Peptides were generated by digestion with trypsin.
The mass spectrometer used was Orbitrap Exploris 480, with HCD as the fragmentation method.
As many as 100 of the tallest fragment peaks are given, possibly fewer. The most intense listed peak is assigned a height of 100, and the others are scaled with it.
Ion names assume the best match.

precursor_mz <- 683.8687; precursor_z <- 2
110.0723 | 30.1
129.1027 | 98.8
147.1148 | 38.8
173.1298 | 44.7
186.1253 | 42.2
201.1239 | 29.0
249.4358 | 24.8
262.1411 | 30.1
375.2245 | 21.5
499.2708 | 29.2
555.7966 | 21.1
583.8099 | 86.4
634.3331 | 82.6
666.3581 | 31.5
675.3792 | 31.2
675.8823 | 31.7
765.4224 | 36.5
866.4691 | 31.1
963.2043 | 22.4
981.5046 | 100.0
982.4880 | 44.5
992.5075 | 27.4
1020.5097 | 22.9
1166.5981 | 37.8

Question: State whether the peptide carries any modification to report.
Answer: Modifications to report: none.

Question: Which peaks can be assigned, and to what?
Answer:
  147.1148 y1
  262.1411 y2
  375.2245 y3
  765.4224 y7
  866.4691 y8
  981.5046 y9
  1166.5981 y11
  583.8099 y11++
  634.3331 y12++
  201.1239 b2
  992.5075 b10
  129.1027 y1-H2O
  173.1298 a2
  186.1253 int. GK

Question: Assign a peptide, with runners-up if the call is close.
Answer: VTGKDTFSGVIDK [firm, 99%]

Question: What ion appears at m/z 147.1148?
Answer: Assignment for m/z 147.1148: y1, i.e. the last residue (K), charge 1+.

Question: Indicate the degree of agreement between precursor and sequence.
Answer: m/z (calc) = 683.8643; error = +6.5 ppm.